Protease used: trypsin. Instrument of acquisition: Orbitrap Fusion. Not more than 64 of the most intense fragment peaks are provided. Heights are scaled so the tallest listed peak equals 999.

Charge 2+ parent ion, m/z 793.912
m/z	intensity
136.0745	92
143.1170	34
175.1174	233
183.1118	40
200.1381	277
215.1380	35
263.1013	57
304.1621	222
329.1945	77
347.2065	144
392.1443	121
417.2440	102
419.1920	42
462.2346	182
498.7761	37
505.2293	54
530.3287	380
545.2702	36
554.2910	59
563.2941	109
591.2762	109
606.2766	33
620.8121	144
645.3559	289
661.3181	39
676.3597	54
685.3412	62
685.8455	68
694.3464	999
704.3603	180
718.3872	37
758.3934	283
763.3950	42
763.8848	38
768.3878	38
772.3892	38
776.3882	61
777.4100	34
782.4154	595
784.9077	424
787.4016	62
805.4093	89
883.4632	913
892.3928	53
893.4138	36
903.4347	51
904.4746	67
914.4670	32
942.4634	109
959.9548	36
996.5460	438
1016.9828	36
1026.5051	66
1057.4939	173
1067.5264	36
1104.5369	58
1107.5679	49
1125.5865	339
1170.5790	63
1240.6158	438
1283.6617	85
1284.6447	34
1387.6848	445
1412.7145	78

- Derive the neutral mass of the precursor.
  M = (m/z − 1.00728) × 2 = 1585.809 Da.

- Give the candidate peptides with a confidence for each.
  {"AKFDELTHDLIER": "99%"}

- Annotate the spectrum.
  * 694.3464 = y11^2
* 883.4632 = y7
* 782.4154 = y6
* 1387.6848 = y11
* 1240.6158 = y10
* 996.5460 = y8
* 784.9077 = precursor-H2O^2
* 530.3287 = y4
* 1125.5865 = y9
* 645.3559 = y5
* 758.3934 = y12^2
* 200.1381 = b2
* 175.1174 = y1
* 304.1621 = y2
* 462.2346 = b4
* 704.3603 = b6
* 1057.4939 = b9
* 347.2065 = b3
* 620.8121 = y10^2
* 392.1443 = int FDE
* 591.2762 = b5
* 942.4634 = b8
* 563.2941 = y9^2
* 417.2440 = y3
* 805.4093 = b7
* 1283.6617 = b11
* 1412.7145 = b12
* 329.1945 = b3-H2O
* 685.8455 = y11-H2O^2 M+1
* 1170.5790 = b10
* 787.4016 = b7-H2O
* 685.3412 = y11-H2O^2
* 554.2910 = y9-H2O^2
* 263.1013 = int FD
* 505.2293 = int FDEL
* 1107.5679 = y9-H2O
* 183.1118 = b2-NH3
* 498.7761 = y8^2
* 215.1380 = int LT
* 777.4100 = a7
* 914.4670 = a8

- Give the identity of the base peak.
  m/z: 694.3464 | Ion: y11^2 | Description: the last 11 residues (FDELTHDLIER), charge 2+

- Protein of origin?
  Chaperone protein DnaK (dnaK, A0A3E2VLI7, Enterocloster citroniae), residues 274 to 286 (shared; other genes: 1).

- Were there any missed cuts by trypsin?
  1, namely after K2.

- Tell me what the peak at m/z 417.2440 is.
  m/z 417.2440 corresponds to y3, i.e. the last 3 residues (IER), charge 1+.